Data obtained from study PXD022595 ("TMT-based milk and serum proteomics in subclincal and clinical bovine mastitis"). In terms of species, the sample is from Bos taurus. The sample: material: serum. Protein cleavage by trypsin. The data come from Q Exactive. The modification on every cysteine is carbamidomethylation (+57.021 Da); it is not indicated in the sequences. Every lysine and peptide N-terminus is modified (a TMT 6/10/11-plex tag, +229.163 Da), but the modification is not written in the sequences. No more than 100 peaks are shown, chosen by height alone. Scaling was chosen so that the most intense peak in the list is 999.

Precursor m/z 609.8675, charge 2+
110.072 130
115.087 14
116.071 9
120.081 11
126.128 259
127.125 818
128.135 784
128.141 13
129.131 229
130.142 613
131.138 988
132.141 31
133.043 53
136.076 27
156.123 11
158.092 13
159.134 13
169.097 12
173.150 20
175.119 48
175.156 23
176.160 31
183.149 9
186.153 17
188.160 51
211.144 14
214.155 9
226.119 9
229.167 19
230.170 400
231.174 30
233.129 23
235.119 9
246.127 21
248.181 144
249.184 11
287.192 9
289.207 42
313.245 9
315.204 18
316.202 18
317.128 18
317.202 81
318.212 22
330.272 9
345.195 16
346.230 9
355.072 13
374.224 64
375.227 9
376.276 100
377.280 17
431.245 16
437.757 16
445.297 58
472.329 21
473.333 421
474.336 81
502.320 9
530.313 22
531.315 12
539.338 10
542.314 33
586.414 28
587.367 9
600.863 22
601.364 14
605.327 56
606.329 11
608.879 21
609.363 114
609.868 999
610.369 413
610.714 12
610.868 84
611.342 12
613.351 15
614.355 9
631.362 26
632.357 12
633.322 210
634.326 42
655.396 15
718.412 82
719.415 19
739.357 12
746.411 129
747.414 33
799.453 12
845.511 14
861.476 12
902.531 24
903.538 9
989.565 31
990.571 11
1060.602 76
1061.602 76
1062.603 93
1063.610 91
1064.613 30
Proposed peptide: SGVCIPK [high, 90%]
Modified residues: only the fixed ones
Chemical formula: C48[13C]8H97N11[15N]2O14S
Cleavages seen: 5 of 6
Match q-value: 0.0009
Protein: Complement factor I (CFI, A0A3Q1MIF4)
Protein positions: 303-309
Protein's organism: Bos taurus
Precursor neutral mass: 1217.720 Da
Order taken from the database: V3-C4
Assigned peaks: 126.128 tag reporter, 127.125 tag reporter, 128.135 tag reporter, 128.141 tag reporter, 129.131 tag reporter, 130.142 tag reporter, 131.138 tag reporter, 132.141 tag reporter 13C, 133.043 imm(C(cam)), 230.170 intact tag, 231.174 intact tag 13C, 289.207 a1, 317.128 internal-GVC, 317.202 b1, 346.230 a2, 374.224 b2, 375.227 b2 13C, 376.276 y1, 377.280 y1 13C, 445.297 a3, 473.333 y2, 474.336 y2 13C, 586.414 y3, 600.863 precursor-H2O++, 601.364 precursor-H2O++ 13C, 605.327 a4, 606.329 a4 13C, 609.868 precursor++, 610.369 precursor++ 13C, 610.868 precursor++ 13C2, 633.322 b4, 634.326 b4 13C, 718.412 a5, 719.415 a5 13C, 746.411 b5, 747.414 b5 13C, 845.511 y5, 902.531 y6, 903.538 y6 13C